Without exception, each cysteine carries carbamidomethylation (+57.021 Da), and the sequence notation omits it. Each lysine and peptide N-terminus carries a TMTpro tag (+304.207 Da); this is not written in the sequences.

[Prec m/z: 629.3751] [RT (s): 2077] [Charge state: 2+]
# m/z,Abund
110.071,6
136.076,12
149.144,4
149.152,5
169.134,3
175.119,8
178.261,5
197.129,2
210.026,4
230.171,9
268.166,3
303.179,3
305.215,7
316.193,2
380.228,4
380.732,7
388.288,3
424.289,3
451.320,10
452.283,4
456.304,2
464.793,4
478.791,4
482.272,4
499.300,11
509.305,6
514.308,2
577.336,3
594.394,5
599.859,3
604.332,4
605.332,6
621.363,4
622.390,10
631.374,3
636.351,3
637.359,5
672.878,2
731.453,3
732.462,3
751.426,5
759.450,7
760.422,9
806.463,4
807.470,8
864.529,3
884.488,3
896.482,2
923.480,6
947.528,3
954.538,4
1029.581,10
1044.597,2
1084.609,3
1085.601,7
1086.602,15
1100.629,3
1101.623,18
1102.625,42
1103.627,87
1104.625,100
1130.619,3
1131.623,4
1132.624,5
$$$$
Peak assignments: 175.119 -> y1, 303.179 -> y3, 499.300 -> y5, 806.463 -> y8, 452.283 -> b1, 509.305 -> b2, 622.390 -> b3, 759.450 -> b4, 380.228 -> b4++, 482.272 -> y5-NH3, 424.289 -> a1, 594.394 -> a3, 731.453 -> a4, 110.071 -> imm. H, 305.215 -> intact tag
Leading candidate: FGIHPVAGR
Confidence: probable, 90%
PTMs: only the fixed ones | Formula: C52[13C]7H93N15[15N]2O13 | Backbone bonds with an ion: 6 of 8 | Species: Mus musculus

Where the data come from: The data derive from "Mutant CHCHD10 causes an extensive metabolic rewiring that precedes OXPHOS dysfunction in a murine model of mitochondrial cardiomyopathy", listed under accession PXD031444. The biological source of the sample is Mus musculus. Sample conditions: material: heart. The proteins had been digested by trypsin. The peptide ions were fragmented by HCD; the mass spectrometer was Orbitrap Fusion Lumos.